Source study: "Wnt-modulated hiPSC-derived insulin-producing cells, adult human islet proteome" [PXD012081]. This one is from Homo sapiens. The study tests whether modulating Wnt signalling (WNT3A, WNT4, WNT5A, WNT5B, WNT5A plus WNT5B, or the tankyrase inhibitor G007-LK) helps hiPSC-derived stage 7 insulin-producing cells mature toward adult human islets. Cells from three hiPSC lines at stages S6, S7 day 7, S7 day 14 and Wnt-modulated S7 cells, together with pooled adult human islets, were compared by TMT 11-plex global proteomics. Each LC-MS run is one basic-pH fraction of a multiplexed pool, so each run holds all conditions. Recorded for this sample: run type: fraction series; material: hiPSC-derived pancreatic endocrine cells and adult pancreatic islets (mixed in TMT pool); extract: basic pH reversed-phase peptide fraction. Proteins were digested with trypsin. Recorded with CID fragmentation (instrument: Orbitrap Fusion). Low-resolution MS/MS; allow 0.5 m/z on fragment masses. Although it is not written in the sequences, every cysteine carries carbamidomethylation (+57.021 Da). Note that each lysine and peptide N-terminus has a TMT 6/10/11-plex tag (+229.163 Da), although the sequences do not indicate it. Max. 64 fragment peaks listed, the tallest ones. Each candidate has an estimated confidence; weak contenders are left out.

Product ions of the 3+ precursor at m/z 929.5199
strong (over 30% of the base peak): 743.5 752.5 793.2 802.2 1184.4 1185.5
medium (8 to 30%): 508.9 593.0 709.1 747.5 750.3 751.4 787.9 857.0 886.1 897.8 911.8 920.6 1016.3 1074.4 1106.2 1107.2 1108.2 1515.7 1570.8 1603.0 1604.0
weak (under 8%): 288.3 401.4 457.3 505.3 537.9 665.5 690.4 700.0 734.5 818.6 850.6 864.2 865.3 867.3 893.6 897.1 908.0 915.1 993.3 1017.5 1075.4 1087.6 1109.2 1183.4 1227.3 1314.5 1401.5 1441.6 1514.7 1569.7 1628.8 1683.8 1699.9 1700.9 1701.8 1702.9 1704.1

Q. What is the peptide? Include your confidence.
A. VKDMAAPGTSSVPAPTAGNAEK (prob. 99%)

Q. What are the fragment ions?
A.
1184.4,y10
802.2,b12++
793.2,b12-H2O++ or b12-NH3++
1185.5,y10 isotope
752.5,b11++
743.5,b11-H2O++
593.0,y10++
886.1,b14++
1016.3,y8
1074.4,b6
508.9,y8++
1106.2,b19++
857.0,y16++
709.1,b10++
1700.9,b13 isotope
537.9,b6++
1699.9,b13
1017.5,y8 isotope
1075.4,b6 isotope
993.3,y19++
1087.6,y9
665.5,b9++
850.6,b13++
690.4,y4

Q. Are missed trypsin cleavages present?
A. Missed after K2; count 1.